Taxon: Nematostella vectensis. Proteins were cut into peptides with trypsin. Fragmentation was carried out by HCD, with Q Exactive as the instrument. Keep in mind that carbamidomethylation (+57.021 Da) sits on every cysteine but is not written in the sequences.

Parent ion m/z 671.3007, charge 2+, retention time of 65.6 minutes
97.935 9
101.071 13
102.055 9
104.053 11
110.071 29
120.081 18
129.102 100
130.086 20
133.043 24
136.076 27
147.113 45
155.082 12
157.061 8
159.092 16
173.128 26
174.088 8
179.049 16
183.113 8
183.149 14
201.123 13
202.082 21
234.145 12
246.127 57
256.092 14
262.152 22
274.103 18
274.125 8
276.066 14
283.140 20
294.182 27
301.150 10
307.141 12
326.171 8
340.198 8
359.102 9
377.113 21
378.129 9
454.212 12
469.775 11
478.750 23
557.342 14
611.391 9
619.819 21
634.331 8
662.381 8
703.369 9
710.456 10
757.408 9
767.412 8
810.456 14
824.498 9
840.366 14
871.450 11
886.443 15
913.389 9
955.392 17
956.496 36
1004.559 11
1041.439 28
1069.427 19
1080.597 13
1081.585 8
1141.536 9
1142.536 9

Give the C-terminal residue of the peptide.
Lysine, i.e. K.

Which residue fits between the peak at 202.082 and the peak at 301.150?
For a gap of 99.068, the match is valine (V), with residue mass 99.068.

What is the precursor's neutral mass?
1340.587 Da, from (m/z − 1.00728) × 2.

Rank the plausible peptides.
NSVGAAQEMFCK (99%)

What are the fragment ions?
- 101.071: immonium Q
- 102.055: immonium E
- 104.053: immonium M
- 120.081: immonium F
- 129.102: y(1)-H2O
- 130.086: y(1)-NH3
- 133.043: immonium C(cam)
- 147.113: y(1)
- 174.088: a(2)
- 202.082: b(2)
- 283.140: b(3)-H2O
- 301.150: b(3)
- 307.141: y(2)
- 454.212: y(3)
- 913.389: y(7)
- 1041.439: y(9)

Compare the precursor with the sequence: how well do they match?
Theory gives m/z 671.2999; the error is then +1.1 ppm.